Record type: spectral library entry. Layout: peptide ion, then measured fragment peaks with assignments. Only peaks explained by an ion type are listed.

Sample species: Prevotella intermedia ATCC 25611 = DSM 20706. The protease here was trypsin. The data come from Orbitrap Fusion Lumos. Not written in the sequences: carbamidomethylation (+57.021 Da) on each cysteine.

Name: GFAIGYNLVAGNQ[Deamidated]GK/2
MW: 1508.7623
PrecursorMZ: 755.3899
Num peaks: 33
120.081 8 imm F
136.076 7 imm Y
147.113 4 y1
157.134 14 internal-AI-CO
177.102 31 a2
185.128 5 internal-AI
204.134 10 y2
205.097 70 b2
228.135 4 internal-NL
242.150 5 internal-AIG
244.093 5 internal-NQ[Deamidated]
276.135 100 b3
278.114 6 internal-YN
315.167 5 y3-H2O
327.204 3 internal-NLV
333.177 6 y3
335.135 7 internal-GYN
391.197 4 internal-YNL
446.241 3 b5
447.221 8 y4
448.220 14 internal-IGYN
504.242 38 y5
558.253 4 y6-NH3
575.279 65 y6
674.348 42 y7
787.432 23 y8
884.445 5 y9-NH3
901.475 34 y9
1064.538 25 y10
1104.533 9 y11-NH3
1121.559 99 y11
1234.641 20 y12
1305.674 7 y13
Confidence: highly likely, 90%
Lower-ranked matches: GFAIGYNLVAGN[Deamidated]QGK, less likely, 10%

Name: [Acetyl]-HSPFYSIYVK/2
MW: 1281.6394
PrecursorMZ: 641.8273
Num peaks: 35
110.071 9 imm H
120.081 8 imm F
129.102 22 y1-H2O
130.086 15 y1-NH3
136.076 42 imm Y
147.113 35 y1
152.082 99 a1
180.077 19 b1
201.124 8 internal-SI
217.134 6 internal-PF-CO
239.114 16 a2
245.129 9 internal-PF
246.182 24 y2
249.098 62 b2-H2O
267.109 59 b2
364.187 6 internal-YSI
408.192 10 internal-PFY
409.245 25 y3
495.224 16 internal-SPFY
522.328 6 y4
608.308 12 internal-PFYSI
609.362 11 y5
632.823 9 precursor-H2O++
743.314 13 b6-H2O
761.325 12 b6
771.371 16 internal-PFYSIY
856.398 19 b7-H2O
874.409 11 b7
1016.544 85 y8
1017.547 100 y8 13C
1019.458 8 b8-H2O
1020.463 8 b8-H2O 13C
1037.473 10 b8
1038.475 11 b8 13C
1103.576 16 y9
Confidence: highly likely, 85%